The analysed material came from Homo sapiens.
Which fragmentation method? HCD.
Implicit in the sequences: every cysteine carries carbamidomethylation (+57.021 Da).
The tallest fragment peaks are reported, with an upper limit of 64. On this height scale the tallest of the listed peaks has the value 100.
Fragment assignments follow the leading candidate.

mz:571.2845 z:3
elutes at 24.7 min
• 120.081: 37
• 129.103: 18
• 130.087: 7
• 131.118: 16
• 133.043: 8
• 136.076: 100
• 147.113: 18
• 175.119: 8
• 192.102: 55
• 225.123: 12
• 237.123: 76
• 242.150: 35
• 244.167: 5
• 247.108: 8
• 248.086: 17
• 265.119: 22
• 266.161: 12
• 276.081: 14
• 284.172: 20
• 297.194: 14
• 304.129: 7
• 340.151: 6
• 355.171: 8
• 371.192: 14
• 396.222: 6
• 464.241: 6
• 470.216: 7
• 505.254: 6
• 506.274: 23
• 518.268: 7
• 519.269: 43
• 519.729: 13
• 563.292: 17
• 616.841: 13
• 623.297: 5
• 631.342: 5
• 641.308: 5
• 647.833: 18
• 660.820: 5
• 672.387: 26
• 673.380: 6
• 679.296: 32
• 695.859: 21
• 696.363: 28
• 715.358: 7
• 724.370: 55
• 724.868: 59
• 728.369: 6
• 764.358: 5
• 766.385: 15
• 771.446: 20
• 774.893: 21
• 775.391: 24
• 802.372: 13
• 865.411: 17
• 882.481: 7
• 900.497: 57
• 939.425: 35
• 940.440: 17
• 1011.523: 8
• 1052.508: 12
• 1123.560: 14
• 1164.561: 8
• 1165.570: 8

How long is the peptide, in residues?
Peptide length = 15 residues.

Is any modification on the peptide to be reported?
No, there is none to report.

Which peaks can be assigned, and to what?
  129.103 y1-H2O
  130.087 y1-NH3
  133.043 imm C(cam)
  136.076 imm Y
  147.113 y1
  237.123 a2
  242.150 internal GLA
  247.108 b2-H2O
  265.119 b2
  266.161 y2-H2O
  284.172 y2
  304.129 b3-H2O
  464.241 y12+++
  470.216 y7++
  695.859 y12++
  696.363 y12++ isotope
  724.370 y13++
  724.868 y13++ isotope
  766.385 y14-NH3++
  774.893 y14++
  775.391 y14++ isotope
  802.372 y6
  939.425 y7
  1052.508 y8
  1123.560 y9

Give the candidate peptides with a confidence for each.
YTGPGLAIHCMQVHK
Confidence: 99%